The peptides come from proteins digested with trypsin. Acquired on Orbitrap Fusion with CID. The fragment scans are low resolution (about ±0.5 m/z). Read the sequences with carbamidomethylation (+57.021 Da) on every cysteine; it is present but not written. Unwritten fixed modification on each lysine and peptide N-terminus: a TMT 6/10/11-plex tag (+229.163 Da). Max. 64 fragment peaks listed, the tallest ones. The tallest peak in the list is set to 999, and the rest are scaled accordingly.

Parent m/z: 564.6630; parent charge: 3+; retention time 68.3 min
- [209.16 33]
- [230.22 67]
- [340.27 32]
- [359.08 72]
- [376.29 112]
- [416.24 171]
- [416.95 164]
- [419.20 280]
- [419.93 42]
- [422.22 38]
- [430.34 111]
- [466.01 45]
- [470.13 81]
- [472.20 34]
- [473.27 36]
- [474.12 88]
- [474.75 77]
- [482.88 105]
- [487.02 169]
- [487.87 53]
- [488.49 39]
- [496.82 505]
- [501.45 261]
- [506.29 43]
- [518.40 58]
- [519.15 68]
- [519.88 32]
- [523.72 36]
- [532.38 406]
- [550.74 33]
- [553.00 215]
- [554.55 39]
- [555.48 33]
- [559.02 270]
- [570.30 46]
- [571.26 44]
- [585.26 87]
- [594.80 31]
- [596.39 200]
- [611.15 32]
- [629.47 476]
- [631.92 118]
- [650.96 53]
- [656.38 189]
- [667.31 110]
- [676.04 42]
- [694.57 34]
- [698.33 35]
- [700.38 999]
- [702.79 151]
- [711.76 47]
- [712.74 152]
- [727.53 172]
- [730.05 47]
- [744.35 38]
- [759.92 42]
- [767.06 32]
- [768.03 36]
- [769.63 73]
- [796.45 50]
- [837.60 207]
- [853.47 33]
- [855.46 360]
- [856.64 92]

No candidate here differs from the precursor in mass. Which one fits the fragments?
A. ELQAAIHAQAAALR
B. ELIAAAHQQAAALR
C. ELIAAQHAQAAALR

ELIAAQHAQAAALR, labeled C.

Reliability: high
Ion assignments:
y8^2 419.20
y4 430.34
b7^2 496.82
y5 501.45
b8^2 532.38
y11^2 554.55
parent-H2O^3 559.02
b3 585.26
b9^2 596.39
y6 629.47
b10^2 631.92
b4 656.38
y13^2 or b11^2 667.31
y7 700.38
b12^2 702.79
b5 727.53
y8 or b6-H2O 837.60
b6 855.46
b6 iso1 856.64